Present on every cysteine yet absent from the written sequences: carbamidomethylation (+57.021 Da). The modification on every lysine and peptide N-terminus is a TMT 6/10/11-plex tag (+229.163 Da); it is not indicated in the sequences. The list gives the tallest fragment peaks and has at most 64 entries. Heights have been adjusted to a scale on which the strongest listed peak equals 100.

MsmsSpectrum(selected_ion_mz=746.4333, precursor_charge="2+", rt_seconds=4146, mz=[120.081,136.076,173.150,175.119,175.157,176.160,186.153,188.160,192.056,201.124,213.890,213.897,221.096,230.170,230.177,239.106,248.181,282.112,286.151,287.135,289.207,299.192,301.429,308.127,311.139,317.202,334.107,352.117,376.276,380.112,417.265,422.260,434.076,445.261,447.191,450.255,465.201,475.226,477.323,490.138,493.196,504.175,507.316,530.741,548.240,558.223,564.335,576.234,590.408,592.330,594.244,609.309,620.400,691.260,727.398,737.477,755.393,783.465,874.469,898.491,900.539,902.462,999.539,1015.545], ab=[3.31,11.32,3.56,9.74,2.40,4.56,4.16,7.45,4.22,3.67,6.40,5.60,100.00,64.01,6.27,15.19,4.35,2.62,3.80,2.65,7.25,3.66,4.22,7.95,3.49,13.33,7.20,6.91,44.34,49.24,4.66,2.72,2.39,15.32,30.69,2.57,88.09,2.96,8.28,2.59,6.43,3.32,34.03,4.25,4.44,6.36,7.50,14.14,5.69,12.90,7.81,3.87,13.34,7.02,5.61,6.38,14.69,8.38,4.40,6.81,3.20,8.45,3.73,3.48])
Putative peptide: SQFYFLTK
Estimated confidence: 0.99
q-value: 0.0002
Protein: WD repeat-containing protein 75 (Wdr75, Q3U821)
Protein positions: 653-660
Taxon: Mus musculus
Peak assignments:
230.170	intact tag
376.276	y1
445.261	b2
755.393	b4
317.202	b1
592.330	b3
136.076	Y immonium
902.462	b5
477.323	y2
564.335	a3
289.207	a1
737.477	y4
590.408	y3
727.398	a4
417.265	a2
874.469	a5
1015.545	b6
120.081	F immonium
900.539	y5

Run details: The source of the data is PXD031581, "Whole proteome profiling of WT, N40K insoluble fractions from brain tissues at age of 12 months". Derived from Mus musculus. The sample: run type: fraction series; material: hippocampus; time: 12 months of age; extract: RIPA-insoluble fraction (8 M urea, 2% SDS); tmt mix: wild type and N40K transgenic; fraction: 36. Proteolytic enzyme: trypsin. Acquisition details: instrument Q Exactive HF, fragmentation HCD.